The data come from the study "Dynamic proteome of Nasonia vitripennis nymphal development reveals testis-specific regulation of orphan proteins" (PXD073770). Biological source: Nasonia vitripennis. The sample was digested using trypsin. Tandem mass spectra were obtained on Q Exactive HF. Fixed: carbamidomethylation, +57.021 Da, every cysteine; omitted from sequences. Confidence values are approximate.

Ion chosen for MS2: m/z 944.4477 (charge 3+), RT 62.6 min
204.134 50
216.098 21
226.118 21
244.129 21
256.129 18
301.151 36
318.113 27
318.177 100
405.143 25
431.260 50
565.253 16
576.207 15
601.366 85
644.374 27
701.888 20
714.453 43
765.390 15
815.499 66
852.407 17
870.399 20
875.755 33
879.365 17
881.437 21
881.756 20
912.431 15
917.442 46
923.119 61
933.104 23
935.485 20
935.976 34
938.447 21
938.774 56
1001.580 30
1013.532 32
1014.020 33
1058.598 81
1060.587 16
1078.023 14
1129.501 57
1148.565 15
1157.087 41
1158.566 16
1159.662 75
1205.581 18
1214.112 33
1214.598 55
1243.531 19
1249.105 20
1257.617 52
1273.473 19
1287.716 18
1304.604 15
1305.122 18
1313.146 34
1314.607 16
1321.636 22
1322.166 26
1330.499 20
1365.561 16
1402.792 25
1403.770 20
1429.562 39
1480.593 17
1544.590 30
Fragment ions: 204.134 is y2 +GK | 318.177 is y3 +N | 431.260 is y4 +I | 601.366 is y6 +GL | 714.453 is y7 +I | 815.499 is y8 +T | 1001.580 is y9 +W | 1058.598 is y10 +G | 1159.662 is y11 +T | 644.374 is y12²⁺ +K | 1402.792 is y13 +D | 701.888 is y13²⁺ | 1013.532 is y19²⁺ | 1078.023 is y20²⁺ +E | 1157.087 is y22²⁺ +GT | 1214.112 is y23²⁺ +N | 1257.617 is y24²⁺ +S | 1321.636 is y25²⁺ +Q | 881.437 is y25³⁺ | 318.113 is b2 +[+42.0106]-M[+15.9949]Q | 405.143 is b3 +S | 576.207 is b5 +NG | 1273.473 is b11 | 1330.499 is b12 +G | 1429.562 is b13 +V | 1544.590 is b14 +D | 1314.607 is b24²⁺ | 301.151 is y3-NH3 | 935.976 is y18-H2O²⁺ | 1148.565 is y22-NH3²⁺ | 1205.581 is y23-NH3²⁺ | 1249.105 is y24-NH3²⁺ | 1313.146 is y25-NH3²⁺ | 879.365 is b8-CH4SO | 1365.561 is b13-CH4SO | 1480.593 is b14-CH4SO | 923.119 is p-CH4SO³⁺ | 938.447 is p-H2O³⁺ | 938.774 is p-NH3³⁺ | 216.098 is int QS | 244.129 is int DK
First choice: [+42.0106]-M[+15.9949]QSNGTEHSENGVDKTGWTIGLINGK
Est. probability: 99%
Molecular formula: C118H187N35O44S; Calculated monoisotopic mass: 2830.3192 Da; Precursor error: +0.7 ppm; Measured neutral mass: 2830.321 Da